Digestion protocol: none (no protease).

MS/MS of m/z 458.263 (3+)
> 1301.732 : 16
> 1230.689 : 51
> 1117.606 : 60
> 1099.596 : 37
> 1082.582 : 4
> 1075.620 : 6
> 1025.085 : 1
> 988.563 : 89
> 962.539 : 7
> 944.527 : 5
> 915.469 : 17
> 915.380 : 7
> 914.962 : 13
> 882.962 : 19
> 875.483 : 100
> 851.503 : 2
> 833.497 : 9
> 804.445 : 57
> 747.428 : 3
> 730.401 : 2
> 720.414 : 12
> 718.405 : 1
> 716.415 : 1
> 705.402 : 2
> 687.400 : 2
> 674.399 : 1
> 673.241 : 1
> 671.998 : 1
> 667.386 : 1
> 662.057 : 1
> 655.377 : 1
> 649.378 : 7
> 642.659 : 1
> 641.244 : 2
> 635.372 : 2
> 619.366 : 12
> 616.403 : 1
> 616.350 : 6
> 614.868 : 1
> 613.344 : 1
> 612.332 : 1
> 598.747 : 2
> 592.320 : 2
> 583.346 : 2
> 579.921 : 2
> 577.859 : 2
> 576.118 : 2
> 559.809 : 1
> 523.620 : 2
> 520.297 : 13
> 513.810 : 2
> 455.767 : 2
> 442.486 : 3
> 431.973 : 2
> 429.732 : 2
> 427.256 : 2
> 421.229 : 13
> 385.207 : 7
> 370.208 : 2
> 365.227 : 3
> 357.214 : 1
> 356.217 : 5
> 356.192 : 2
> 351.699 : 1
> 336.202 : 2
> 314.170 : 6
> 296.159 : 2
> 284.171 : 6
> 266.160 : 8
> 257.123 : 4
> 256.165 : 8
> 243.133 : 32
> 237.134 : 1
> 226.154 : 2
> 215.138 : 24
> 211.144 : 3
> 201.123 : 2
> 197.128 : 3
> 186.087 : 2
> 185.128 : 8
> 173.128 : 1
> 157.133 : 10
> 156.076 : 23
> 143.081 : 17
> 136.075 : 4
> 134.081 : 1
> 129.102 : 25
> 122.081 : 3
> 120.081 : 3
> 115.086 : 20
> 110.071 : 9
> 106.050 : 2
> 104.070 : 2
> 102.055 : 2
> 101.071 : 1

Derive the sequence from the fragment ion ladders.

Given a precursor m/z of 458.263 and a charge of 3+, the neutral mass equals 1371.767 Da.

y ions: C-terminus first, starting mass water plus a proton (19.018):
y1 156.076: +137.058 = H
y2 284.171: +128.095 = K
y3 421.229: +137.058 = H
y4 520.297: +99.068 = V
y5 619.366: +99.069 = V
y6 747.428: +128.062 = Q
y7 804.445: +57.017 = G
y8 875.483: +71.038 = A
y9 988.563: +113.080 = L/I
y10 1117.606: +129.043 = E
y11 1230.689: +113.083 = L/I
y12 1301.732: +71.043 = A
From the final y ion to the whole peptide (MH+): 71.04 = A

b-ion series, N-terminus onward, starting at 1.007 (a proton):
b2 143.081: +142.074 = perhaps A + A
b3 256.165: +113.084 = L/I
b4 385.207: +129.042 = E

The matching peptide is AALEIAGQVVHKH; 1371.762 Da is its calculated mass. The steps do not tell L from I, so the letters chosen there are not shown by the ladders.

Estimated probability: 99%
Identified fragments:
| m/z | ion |
|---|---|
| 156.076 | y1 |
| 284.171 | y2 |
| 421.229 | y3 |
| 520.297 | y4 |
| 619.366 | y5 |
| 747.428 | y6 |
| 804.445 | y7 |
| 875.483 | y8 |
| 988.563 | y9 |
| 1117.606 | y10 |
| 1230.689 | y11 |
| 1301.732 | y12 |
| 143.081 | b2 |
| 256.165 | b3 |
| 385.207 | b4 |
| 266.160 | y2-H2O |
| 730.401 | y6-NH3 |
| 429.732 | y8-NH3 2+ |
| 1099.596 | y10-H2O |
| 115.086 | a2 |
| 357.214 | a4 |
| 157.133 | int. AL-CO |
| 185.128 | int. AL |
| 186.087 | int. GQ |
| 215.138 | int. LE-CO |
| 237.134 | int. VH |
| 243.133 | int. LE |
| 257.123 | int. AGQ |
| 296.159 | int. ALE-H2O |
| 314.170 | int. ALE |
| 336.202 | int. VVH |
| 356.192 | int. AGQV |
| 356.217 | int. LEI |
| 365.227 | int. VHK |
| 370.208 | int. IAGQ |
| 427.256 | int. ALEI |
| 101.071 | immonium Q |
| 102.055 | immonium E |
| 110.071 | immonium H |